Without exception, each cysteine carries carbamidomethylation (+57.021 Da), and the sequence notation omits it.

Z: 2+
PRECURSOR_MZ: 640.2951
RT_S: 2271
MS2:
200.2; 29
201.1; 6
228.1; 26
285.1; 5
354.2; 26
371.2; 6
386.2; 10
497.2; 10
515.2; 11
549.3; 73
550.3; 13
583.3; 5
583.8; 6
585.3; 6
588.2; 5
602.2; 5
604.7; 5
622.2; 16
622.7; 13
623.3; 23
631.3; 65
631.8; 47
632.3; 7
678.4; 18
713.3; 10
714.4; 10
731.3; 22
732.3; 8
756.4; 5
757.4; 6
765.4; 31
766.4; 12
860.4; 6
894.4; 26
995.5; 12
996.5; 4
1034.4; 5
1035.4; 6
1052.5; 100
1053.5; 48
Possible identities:
  NIGTESEPNYR: 0.99
Mass error: -6.6 ppm | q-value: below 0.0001 | Organism: Prymnesium parvum | Observed mass: 1278.576 Da | Order not fixed by the main ion series: P8-R11
Annotated peaks: a2 at 200.2, b2 at 228.1, b3 at 285.1, b4 at 386.2, b5-H2O at 497.2, b5 at 515.2, y4 at 549.3, y4 M+1 at 550.3, y10++ at 583.8, b6-NH3 at 585.3, b6 at 602.2, precursor-H2O++ at 631.3, y5 at 678.4, b7-H2O at 713.3, b7-NH3 at 714.4, b7 at 731.3, b7 M+1 at 732.3, y6 at 765.4, y6 M+1 at 766.4, y7 at 894.4, y8 at 995.5, y8 M+1 at 996.5, y9-H2O at 1034.4, y9-NH3 at 1035.4, y9 at 1052.5, y9 M+1 at 1053.5

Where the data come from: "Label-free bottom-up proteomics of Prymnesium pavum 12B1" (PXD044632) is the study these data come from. The sample was obtained from Prymnesium parvum. Sample details: strain: 12B1; material: lyophilized cell pellet; extract: tryptic peptides (urea/SDS lysate). Digestion of the proteins employed trypsin. The mass spectrometer used was Orbitrap Fusion, with CID as the fragmentation method. Fragments were measured at unit resolution, so match them within 0.5 m/z.